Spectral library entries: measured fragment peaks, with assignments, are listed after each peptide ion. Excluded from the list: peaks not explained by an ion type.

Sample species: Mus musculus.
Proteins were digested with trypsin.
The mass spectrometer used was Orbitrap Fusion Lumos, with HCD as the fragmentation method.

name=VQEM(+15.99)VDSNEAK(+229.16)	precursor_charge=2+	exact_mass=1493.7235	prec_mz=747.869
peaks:
211.107 12 b2-NH3
228.134 31 b2
230.170 18 intact tag
258.108 7 internal-QE
259.075 23 internal-EM(+15.99)-H2O
277.085 21 internal-EM(+15.99)
357.177 21 b3
362.138 5 internal-M(+15.99)VD
376.276 37 y1
405.143 9 internal-QEM(+15.99)
447.313 59 y2
504.212 9 b4
558.344 10 y3-H2O
576.355 29 y3
690.398 31 y4
759.420 5 y5-H2O
760.404 7 y5-NH3
777.430 72 y5
874.446 11 y6-H2O
875.430 11 y6-NH3
892.456 100 y6
973.514 4 y7-H2O
991.524 48 y7
1074.562 19 y8-CH4SO
1138.559 4 y8
1203.604 36 y9-CH4SO
1267.602 11 y9
Confidence: secure

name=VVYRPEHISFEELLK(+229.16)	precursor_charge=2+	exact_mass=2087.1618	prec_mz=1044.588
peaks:
136.075 21 imm(Y)
199.144 15 b2
230.170 77 intact tag
364.161 18 internal-PEH
376.276 100 y1
489.360 43 y2
518.309 42 b4
602.444 30 y3
716.409 17 a6
731.486 19 y4
744.405 33 b6
860.528 18 y5
881.462 17 b7
1036.084 22 p-NH3++
1094.629 46 y7
1095.633 49 y7 M+1
1486.732 17 b12
Confidence: secure